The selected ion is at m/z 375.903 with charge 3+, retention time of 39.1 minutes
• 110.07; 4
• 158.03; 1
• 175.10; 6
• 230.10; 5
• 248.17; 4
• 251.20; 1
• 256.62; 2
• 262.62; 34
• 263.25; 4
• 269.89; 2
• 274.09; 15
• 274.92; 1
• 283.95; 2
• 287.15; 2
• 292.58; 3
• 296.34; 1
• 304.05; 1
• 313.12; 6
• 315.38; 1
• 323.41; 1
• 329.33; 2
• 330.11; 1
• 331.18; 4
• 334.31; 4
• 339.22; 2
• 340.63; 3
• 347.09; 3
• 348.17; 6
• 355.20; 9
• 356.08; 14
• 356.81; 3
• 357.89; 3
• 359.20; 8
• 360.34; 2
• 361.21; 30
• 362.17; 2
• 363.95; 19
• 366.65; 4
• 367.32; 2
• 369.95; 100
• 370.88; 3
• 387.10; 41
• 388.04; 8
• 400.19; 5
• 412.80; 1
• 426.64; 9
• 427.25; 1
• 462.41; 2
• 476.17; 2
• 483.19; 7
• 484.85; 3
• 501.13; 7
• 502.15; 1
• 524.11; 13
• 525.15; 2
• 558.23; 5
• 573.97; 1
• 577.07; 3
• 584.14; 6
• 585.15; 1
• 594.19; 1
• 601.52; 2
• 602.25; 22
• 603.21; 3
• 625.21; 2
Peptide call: (+229.16)-GLTTHLVR
Match confidence: 99%
Molecular formula: C47[13C]4H89N14[15N]O13 | Monoisotopic mass: 1124.6869 Da | Share of listed intensity explained: 52% | Bond coverage: 7 of 7 | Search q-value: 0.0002 | Source protein: Solute carrier family 25 member 36 (Slc25a36, Q922G0) | Location: 283-290 | Taxon: Mus musculus | Measured neutral mass: 1124.687 Da | Residues whose order the peaks leave open: none
Annotated peaks: 110.07 imm H | 175.10 y1 | 262.62 y4 2+ | 274.09 y2 | 287.15 b1 | 313.12 y5 2+ | 355.20 y6-NH3 2+ or y6-H2O 2+ | 361.21 b5-H2O 2+ | 363.95 y6 2+ | 387.10 y3 | 388.04 y3 isotope | 400.19 b2 | 426.64 b6 2+ | 483.19 b3-H2O | 501.13 b3 | 502.15 b3 isotope | 524.11 y4 | 525.15 y4 isotope | 602.25 b4 | 603.21 b4 isotope

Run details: Organism of origin: Mus musculus. Peptides were generated by digestion with trypsin. Fragmentation method: CID. Low-resolution MS/MS; allow 0.5 m/z on fragment masses.